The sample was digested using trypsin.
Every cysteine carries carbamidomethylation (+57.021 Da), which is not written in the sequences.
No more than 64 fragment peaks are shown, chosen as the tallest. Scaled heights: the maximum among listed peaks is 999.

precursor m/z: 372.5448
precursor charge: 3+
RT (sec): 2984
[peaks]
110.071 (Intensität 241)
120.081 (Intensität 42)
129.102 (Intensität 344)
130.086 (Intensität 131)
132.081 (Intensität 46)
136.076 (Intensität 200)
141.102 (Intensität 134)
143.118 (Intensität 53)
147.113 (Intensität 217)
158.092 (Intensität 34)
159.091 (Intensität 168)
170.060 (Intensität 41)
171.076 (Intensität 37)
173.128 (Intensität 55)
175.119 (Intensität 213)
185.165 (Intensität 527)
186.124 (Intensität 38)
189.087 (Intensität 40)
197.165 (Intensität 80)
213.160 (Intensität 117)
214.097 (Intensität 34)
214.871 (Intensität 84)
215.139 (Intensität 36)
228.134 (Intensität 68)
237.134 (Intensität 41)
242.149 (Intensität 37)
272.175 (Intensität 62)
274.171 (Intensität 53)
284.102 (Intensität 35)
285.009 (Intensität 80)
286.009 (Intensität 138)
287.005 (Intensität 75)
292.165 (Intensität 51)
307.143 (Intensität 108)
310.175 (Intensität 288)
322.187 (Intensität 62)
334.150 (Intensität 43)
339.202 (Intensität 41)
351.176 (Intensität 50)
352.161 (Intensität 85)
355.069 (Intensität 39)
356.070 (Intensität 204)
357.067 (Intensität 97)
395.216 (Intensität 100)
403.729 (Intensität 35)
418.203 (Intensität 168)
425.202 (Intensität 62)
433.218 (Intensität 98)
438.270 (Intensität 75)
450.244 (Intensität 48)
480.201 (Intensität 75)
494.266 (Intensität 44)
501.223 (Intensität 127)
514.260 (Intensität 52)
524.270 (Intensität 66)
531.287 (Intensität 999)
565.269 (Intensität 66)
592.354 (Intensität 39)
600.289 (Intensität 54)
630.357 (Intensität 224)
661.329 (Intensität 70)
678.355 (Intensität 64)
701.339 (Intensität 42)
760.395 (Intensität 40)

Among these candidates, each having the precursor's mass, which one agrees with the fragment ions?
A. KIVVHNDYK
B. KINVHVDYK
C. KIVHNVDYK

B, peptide KINVHVDYK. b and y ions with a match: 5 for A, 9 for B and 7 for C.

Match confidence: 0.99
Ion assignments:
- 129.102: y1-H2O
- 310.175: y2
- 110.071: H immonium
- 147.113: y1
- 136.076: Y immonium
- 130.086: y1-NH3
- 395.216: b7-NH3^2
- 352.161: internal HVD
- 438.270: b4-NH3
- 661.329: y5
- 524.270: y4
- 425.202: y3
- 292.165: y2-H2O
- 351.176: internal NVH
- 450.244: internal NVHV
- 494.266: y8^2
- 339.202: b3-NH3
- 760.395: y6
- 592.354: b5
- 403.729: b7^2